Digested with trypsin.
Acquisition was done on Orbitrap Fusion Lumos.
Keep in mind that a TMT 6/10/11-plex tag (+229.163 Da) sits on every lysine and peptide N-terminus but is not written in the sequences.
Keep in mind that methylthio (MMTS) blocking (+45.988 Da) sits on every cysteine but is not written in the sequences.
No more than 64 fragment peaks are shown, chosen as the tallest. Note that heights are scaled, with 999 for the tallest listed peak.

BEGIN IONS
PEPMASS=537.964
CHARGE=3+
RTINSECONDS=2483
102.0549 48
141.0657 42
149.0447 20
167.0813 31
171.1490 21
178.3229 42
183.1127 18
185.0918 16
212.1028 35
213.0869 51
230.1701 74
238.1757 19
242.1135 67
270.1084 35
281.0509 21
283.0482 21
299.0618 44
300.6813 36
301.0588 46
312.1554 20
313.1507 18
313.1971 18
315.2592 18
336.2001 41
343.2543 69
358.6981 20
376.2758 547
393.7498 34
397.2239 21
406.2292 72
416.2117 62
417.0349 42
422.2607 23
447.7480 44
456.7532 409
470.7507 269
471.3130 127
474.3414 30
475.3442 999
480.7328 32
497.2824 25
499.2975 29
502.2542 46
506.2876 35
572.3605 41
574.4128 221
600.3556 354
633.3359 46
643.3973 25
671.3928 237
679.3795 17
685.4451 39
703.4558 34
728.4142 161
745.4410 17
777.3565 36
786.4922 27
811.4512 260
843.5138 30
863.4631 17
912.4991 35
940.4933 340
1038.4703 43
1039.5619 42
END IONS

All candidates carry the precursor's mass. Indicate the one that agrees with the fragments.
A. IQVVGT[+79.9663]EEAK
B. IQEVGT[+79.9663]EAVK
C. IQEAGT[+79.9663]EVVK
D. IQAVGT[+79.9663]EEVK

Result: C, IQEAGT[+79.9663]EVVK. The counts of b and y ions that match are 3 for A, 6 for B, 11 for C and 5 for D.

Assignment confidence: 99%
Peak assignments:
ion	m/z
y2	475.34
y1	376.28
b3	600.36
b7-H3PO4	940.49
b6-H3PO4	811.45
b4	671.39
y3	574.41
b5	728.41
b2	471.31
intact tag	230.17
b1	343.25
Imm-E	102.05
b7	1038.47
b8-H3PO4	1039.56
a3	572.36
y4-H2O	685.45
y4	703.46
y5-H3PO4(2+)	393.75
y6-H3PO4	843.51
y5-H3PO4	786.49
a4	643.40
y6-H3PO4(2+)	422.26
y2(2+)	238.18
a1	315.26